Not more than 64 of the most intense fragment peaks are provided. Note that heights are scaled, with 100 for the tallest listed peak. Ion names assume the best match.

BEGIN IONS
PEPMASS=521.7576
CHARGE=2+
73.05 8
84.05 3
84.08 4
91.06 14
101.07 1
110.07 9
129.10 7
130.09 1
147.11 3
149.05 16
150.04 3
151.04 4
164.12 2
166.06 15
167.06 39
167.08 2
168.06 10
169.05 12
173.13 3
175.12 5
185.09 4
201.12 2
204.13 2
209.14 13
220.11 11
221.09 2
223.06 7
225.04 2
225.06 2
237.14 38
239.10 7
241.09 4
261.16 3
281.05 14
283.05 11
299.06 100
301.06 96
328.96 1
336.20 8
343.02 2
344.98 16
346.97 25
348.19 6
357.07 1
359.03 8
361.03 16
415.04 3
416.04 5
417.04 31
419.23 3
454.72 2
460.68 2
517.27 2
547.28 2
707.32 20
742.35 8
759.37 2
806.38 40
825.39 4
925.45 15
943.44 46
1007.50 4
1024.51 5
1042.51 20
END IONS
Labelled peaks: 147.11 [y1], 204.13 [y2], 261.16 [y3], 348.19 [y4], 419.23 [y5], 547.28 [y6], 707.32 [y7], 806.38 [y8], 943.44 [y9], 237.14 [b2], 336.20 [b3], 129.10 [y1-H2O], 130.09 [y1-NH3], 209.14 [a2], 1042.51 [prec], 84.05 [imm. Q-NH3], 84.08 [imm. K-NH3], 101.07 [imm. Q], 110.07 [imm. H]
Possible sequences:
1) VHVC[Carbamidomethyl]QASGGK | 0.90
2) VHVC[Carbamidomethyl]QAGSGK | 0.05
Monoisotopic mass: 1041.5026 Da
Precursor mass error: -1.8 ppm
Bond coverage: 9 of 9
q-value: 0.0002

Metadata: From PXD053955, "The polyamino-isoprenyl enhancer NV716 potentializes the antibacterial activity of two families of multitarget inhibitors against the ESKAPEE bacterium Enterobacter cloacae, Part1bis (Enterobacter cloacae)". The sample is from Enterobacter cloacae. Proteolytic enzyme: trypsin. Measured on Q Exactive Plus. Fragments with a clear isotope pattern were recalculated as singly charged ions.